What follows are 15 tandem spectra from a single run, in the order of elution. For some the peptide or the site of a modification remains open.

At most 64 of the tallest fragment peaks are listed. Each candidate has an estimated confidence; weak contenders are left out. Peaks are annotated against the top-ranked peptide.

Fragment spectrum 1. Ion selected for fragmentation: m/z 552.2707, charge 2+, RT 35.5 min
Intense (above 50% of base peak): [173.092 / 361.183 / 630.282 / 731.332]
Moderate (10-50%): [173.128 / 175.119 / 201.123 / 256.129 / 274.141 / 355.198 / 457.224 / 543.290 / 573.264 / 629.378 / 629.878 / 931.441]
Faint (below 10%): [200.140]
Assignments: -
Ranking: not identified

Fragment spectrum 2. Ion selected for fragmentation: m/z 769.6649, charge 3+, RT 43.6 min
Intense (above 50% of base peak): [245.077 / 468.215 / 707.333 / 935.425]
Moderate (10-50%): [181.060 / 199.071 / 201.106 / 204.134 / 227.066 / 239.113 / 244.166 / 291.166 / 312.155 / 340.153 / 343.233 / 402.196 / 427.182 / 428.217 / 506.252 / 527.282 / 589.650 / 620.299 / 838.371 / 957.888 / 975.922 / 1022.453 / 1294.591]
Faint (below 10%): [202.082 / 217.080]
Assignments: -
Ranking: no reliable match

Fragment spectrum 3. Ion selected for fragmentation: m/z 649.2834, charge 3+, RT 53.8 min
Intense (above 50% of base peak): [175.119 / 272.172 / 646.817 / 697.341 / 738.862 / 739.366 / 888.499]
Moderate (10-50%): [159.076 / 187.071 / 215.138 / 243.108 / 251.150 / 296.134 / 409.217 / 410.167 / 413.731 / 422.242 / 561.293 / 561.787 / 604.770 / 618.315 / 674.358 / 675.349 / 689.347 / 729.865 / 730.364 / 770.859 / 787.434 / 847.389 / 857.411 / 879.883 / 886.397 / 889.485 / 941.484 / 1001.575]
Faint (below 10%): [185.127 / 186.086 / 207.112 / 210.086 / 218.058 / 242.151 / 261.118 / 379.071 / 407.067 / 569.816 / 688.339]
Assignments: -
Ranking: none found

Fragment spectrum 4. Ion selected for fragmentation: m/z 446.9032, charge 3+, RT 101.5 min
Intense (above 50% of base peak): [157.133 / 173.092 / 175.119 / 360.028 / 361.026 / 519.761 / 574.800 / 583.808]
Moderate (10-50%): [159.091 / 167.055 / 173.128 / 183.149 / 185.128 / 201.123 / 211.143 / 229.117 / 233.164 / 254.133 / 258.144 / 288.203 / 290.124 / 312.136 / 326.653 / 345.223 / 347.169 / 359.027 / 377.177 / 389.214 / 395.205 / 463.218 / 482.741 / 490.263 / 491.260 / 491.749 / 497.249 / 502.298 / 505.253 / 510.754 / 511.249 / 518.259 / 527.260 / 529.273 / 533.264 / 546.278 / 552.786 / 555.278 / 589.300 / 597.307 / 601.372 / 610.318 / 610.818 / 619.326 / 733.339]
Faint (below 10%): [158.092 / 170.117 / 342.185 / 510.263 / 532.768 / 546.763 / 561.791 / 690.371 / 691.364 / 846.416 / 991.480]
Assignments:
mz,ion
175.119,y1
288.203,y2
619.326,y12^2
201.123,b2
158.092,y1-NH3
510.263,y10-H2O^2
510.754,y10-NH3^2
610.318,y12-H2O^2
610.818,y12-NH3^2
173.128,a2
Ranking:
1. TVTVNSGGTFSLR: very low, 25%
2. PGTGRRNAAPGER: very low, 10%

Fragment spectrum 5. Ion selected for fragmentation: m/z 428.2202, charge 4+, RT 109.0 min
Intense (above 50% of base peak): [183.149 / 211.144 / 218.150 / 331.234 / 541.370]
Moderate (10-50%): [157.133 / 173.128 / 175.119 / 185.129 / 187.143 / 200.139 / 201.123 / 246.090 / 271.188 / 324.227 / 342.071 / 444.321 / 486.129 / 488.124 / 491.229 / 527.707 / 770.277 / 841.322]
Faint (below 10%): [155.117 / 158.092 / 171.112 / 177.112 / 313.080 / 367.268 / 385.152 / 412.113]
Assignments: -
Ranking: unassigned

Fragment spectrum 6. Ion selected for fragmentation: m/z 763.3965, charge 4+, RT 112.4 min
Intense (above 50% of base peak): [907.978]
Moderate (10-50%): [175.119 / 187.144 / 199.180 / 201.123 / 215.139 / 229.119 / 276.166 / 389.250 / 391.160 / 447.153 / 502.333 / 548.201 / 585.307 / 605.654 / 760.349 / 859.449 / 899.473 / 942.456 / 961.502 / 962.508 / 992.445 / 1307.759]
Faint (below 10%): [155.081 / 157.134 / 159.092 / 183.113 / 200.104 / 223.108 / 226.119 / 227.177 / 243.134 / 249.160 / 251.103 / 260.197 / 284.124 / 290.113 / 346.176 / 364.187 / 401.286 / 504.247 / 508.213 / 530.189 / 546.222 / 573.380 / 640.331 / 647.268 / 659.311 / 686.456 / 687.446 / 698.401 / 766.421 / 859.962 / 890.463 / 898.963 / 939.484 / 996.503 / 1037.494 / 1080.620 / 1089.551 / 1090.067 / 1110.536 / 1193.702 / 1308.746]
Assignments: -
Ranking: no confident match

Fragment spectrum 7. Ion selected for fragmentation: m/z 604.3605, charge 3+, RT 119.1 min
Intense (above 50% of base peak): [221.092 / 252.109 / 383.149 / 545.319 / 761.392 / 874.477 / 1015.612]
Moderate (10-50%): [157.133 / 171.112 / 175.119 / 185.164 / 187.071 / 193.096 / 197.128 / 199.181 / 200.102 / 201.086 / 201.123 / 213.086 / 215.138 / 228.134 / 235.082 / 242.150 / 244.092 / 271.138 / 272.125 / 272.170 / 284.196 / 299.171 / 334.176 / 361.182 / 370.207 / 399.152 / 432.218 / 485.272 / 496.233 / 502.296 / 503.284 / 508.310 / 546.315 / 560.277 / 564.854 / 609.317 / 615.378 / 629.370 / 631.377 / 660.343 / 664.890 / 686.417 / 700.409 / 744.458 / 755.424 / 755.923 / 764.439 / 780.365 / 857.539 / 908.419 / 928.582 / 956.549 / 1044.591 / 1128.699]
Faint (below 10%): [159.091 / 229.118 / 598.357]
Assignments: -
Ranking: no confident match

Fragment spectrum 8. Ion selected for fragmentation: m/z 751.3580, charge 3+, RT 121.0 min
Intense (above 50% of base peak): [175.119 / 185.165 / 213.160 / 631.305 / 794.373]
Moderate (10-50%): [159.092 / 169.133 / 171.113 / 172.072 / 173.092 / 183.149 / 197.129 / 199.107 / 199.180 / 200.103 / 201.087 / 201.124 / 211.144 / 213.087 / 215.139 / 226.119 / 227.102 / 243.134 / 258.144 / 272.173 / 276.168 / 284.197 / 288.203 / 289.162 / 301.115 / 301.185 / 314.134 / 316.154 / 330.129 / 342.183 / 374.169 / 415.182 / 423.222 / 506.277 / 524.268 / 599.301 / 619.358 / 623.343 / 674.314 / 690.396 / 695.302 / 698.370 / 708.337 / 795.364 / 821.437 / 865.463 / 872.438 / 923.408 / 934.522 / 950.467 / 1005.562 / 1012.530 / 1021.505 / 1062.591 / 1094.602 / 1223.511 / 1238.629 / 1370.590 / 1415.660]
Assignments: -
Ranking: none found
Some peaks fit a peptide that may have been co-isolated: IVAVEDAPDTPEFIEVTFEK/3 at m/z 750.38, with b2 213.160, b3 284.197, y3 423.222, y4 524.268, y5 623.343, b7 698.370, y7 865.463, y8 1012.530, y10 1238.629

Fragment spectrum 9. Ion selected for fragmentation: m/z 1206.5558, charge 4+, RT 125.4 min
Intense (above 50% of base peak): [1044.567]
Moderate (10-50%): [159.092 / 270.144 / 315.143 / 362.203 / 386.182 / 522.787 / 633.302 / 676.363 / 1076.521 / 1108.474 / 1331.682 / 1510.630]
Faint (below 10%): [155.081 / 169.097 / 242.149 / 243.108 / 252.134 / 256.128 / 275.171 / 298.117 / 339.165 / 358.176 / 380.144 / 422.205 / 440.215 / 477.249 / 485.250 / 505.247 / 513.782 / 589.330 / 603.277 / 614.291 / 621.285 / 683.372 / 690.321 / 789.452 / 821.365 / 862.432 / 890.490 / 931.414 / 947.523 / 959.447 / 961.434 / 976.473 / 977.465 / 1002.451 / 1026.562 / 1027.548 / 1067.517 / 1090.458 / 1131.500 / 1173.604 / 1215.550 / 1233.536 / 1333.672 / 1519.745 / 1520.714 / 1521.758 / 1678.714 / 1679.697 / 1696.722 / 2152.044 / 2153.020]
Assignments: -
Ranking: unidentified

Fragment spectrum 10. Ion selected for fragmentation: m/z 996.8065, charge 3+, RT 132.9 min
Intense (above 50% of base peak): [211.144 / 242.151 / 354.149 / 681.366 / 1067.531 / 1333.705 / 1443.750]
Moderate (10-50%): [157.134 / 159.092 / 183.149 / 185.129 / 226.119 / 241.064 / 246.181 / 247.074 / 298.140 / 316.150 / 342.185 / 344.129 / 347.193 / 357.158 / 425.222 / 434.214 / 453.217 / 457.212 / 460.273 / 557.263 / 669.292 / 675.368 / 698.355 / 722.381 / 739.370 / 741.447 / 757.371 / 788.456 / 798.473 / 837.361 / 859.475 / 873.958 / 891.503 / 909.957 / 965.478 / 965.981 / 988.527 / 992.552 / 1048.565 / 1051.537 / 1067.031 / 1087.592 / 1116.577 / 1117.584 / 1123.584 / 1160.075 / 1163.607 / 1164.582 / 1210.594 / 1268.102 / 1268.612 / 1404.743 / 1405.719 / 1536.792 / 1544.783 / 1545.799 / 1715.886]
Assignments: -
Ranking: unassigned
Some peaks fit a peptide that may have been co-isolated: DMPLMAGLDSYGPALLAEK/2 at m/z 996.49, with b2 247.074, b3 344.129, y3 347.193, b4 457.212, y7 741.447, y8 798.473, y10 1048.565, y13 1333.705, y14 1404.743

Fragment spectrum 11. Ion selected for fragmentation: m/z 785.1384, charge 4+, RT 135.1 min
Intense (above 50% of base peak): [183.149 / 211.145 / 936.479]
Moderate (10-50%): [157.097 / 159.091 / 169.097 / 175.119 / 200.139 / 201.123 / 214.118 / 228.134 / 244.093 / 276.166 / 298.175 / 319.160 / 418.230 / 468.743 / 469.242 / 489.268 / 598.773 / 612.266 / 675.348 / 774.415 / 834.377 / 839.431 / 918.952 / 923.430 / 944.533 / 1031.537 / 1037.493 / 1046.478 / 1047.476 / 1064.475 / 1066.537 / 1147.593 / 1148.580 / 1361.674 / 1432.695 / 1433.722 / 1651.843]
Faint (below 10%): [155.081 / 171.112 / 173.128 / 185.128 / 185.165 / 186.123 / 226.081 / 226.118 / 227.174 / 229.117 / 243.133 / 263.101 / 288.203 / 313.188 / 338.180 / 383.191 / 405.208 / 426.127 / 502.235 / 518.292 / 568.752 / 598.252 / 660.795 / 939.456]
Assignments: -
Ranking: not identified
Some peaks fit a peptide that may have been co-isolated: GVPISPFDGHGQPYHIAGSDASGIVWAVGDK/4 at m/z 784.39, with b2 157.097, y3 319.160, y4 418.230, y5 489.268, y6 675.348, y7 774.415, y14 1361.674

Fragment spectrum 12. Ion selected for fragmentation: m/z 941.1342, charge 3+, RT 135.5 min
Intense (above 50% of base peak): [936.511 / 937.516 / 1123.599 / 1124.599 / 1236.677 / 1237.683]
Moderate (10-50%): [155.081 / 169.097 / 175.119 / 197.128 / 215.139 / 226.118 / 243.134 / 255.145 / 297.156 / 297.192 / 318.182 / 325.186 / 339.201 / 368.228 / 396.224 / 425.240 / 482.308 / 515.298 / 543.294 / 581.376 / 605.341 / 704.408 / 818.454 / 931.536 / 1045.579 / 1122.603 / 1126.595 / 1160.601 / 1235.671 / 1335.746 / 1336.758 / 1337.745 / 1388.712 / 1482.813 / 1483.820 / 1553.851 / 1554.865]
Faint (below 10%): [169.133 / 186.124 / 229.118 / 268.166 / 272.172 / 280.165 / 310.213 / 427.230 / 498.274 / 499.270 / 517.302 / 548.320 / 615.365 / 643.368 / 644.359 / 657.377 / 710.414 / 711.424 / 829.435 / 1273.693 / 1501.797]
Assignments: -
Ranking: unassigned

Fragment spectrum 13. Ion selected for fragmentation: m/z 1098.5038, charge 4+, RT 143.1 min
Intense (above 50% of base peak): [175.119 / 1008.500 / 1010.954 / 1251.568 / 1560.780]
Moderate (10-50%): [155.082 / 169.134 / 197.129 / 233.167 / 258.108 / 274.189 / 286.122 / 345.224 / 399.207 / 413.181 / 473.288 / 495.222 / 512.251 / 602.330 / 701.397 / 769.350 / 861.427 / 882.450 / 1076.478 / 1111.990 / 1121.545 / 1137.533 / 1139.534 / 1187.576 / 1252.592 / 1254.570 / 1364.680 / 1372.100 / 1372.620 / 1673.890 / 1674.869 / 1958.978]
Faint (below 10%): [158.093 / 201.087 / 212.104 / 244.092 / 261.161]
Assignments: -
Ranking: unassigned

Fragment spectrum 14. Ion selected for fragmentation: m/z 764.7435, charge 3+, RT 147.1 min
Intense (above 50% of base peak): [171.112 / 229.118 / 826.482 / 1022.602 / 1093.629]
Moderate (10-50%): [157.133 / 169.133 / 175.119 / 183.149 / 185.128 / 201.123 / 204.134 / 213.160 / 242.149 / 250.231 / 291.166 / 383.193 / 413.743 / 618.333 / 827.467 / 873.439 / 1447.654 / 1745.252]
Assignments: -
Ranking: unknown

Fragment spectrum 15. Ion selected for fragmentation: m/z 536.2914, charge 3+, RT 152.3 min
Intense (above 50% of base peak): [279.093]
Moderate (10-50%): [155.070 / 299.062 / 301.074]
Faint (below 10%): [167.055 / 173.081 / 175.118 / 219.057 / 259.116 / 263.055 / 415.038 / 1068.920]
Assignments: -
Ranking: not identified

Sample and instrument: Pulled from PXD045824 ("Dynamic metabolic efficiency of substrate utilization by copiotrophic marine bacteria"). Species listed for the study: Alteromonas macleodii and Ruegeria pomeroyi DSS-3. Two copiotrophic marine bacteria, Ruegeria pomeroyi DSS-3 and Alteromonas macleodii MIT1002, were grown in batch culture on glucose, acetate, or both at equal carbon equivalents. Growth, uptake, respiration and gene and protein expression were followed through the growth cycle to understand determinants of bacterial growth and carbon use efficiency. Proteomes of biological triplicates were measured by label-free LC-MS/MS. Protein extracts, tryptic digest; trap and C18 Reprosil-Gold nanoLC column, 190 min formic acid/acetonitrile gradient; Orbitrap Fusion, orbitrap MS1 at 240000 resolution, data-dependent ion-trap MS/MS, label-free. Protein cleavage by trypsin. Note that the instrument was Orbitrap Fusion.